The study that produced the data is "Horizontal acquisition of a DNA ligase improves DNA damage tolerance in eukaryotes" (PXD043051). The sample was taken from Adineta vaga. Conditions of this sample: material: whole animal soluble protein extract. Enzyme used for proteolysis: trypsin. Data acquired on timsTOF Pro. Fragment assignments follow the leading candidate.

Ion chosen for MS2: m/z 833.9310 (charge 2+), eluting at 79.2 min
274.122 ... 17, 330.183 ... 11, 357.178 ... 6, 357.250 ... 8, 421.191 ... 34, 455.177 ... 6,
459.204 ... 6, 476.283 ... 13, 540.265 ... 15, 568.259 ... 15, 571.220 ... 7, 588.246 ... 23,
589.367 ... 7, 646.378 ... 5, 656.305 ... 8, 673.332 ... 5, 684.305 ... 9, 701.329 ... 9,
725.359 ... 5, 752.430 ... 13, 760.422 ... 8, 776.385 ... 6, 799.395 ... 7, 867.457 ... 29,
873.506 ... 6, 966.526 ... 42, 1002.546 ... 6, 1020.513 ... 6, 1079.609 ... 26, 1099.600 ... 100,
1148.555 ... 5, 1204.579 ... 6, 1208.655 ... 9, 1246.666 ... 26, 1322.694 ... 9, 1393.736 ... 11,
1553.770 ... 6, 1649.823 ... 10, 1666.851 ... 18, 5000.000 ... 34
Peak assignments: {"internal LNE": 357.178, "b4": 459.204, "y4": 476.283, "b5-17": 571.220, "b5": 588.246, "y5": 589.367, "a6": 673.332, "b6-17": 684.305, "b6": 701.329, "y6": 752.430, "y7": 867.457, "y8": 966.526, "y9": 1079.609, "y10": 1208.655, "y11": 1322.694, "p": 1666.851}
Leading candidate: AC[Carbamidomethyl]LNEIVDYITVTR
Confidence: near certain, 99%
PTMs: carbamidomethylation on C2 | Mass error: +4.7 ppm | Intensity explained: 39% | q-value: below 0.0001 | Residues the ladder does not order: A1-L3, T11-R14